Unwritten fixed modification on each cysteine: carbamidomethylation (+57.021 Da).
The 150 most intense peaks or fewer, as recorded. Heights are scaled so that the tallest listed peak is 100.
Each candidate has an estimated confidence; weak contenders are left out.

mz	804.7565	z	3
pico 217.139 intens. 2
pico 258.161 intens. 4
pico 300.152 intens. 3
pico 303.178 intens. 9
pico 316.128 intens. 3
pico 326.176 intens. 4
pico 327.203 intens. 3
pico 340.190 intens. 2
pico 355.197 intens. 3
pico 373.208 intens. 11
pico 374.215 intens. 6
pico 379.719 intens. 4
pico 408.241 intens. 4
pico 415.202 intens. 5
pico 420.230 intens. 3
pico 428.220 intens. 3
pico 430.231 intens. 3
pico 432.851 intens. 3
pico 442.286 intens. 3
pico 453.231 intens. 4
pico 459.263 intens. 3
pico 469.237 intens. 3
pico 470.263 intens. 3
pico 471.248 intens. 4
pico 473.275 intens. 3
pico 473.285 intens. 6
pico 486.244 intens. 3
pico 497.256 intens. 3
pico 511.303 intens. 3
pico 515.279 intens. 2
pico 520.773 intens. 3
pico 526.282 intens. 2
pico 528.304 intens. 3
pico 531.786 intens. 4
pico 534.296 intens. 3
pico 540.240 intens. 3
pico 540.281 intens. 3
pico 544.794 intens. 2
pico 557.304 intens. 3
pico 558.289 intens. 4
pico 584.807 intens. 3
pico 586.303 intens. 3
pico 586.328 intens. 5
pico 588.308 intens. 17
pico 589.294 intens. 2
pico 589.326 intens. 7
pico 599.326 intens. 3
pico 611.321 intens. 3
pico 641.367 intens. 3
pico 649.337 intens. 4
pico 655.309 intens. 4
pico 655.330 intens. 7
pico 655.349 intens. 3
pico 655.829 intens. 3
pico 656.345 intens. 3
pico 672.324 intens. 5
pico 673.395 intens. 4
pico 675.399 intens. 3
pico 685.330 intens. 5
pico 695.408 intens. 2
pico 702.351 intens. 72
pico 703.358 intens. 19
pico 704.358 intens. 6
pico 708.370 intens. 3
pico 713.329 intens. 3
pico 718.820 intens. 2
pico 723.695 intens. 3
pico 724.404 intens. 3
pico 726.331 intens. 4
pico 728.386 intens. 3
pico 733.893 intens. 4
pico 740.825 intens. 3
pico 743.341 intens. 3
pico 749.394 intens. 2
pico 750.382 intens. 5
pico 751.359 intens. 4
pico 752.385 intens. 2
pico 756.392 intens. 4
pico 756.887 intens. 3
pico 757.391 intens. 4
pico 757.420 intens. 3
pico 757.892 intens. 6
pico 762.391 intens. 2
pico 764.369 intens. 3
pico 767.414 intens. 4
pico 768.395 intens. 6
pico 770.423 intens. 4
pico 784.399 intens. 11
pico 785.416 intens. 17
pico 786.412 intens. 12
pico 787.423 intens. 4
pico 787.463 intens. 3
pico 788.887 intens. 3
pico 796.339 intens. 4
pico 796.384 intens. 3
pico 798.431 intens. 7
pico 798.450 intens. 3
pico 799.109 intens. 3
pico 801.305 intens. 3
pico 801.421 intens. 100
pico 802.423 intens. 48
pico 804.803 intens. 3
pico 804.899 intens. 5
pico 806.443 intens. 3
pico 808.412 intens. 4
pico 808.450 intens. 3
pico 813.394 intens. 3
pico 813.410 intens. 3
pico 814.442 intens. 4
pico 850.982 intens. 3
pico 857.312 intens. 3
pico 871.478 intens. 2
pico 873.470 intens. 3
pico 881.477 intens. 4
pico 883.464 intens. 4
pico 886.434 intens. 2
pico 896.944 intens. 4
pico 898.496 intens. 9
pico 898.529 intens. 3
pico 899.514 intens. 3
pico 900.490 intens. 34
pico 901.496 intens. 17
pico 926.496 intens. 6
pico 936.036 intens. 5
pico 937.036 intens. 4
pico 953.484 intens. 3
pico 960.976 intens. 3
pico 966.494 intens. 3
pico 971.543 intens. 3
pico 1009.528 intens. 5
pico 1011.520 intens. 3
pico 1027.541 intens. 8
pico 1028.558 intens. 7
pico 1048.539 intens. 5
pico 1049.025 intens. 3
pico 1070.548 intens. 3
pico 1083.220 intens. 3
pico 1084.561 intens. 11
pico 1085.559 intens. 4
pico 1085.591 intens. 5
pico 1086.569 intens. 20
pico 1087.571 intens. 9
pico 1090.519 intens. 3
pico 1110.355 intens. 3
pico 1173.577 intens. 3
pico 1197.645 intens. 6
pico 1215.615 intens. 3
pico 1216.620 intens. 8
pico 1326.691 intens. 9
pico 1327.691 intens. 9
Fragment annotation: 303.178 y2; 473.285 y4; 588.308 y5; 702.351 y6; 801.421 y7; 1215.615 y10; 757.892 y13++; 373.208 b4; 430.231 b5; 558.289 b6; 672.324 b7; 785.416 b8; 898.496 b9; 1027.541 b10; 1084.561 b11; 1197.645 b12; 685.330 y6-NH3; 784.399 y7-NH3; 656.345 y11-NH3++; 1011.520 y18-H2O++; 355.197 b4-H2O; 540.281 b6-H2O; 655.309 b7-NH3; 767.414 b8-H2O; 768.395 b8-NH3; 881.477 b9-NH3; 1009.528 b10-H2O; 757.420 a8; 327.203 internal-LVN; 470.263 internal-NLLE; 374.215 b4 isotope; 703.358 y6 isotope; 704.358 y6 2nd isotope; 786.412 b8 isotope; 802.423 y7 isotope; 1085.559 b11 isotope
Peptide matches:
#1 SALTGQNLLEGIDWLVNDVAQR - very high
Modifications: none
Chemical formula: C105H170N30O35
Calculated monoisotopic mass: 2411.2445 Da
Observed mass: 2411.248 Da
Specificity: one end was not made by the enzyme

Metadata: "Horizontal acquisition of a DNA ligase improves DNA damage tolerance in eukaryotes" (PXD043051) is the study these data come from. The sample originates from Adineta vaga. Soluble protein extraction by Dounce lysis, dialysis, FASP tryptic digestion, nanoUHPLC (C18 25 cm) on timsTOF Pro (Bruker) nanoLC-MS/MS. Sample conditions: material: whole animal soluble protein extract. Protease for the digest: trypsin. Instrument | timsTOF Pro.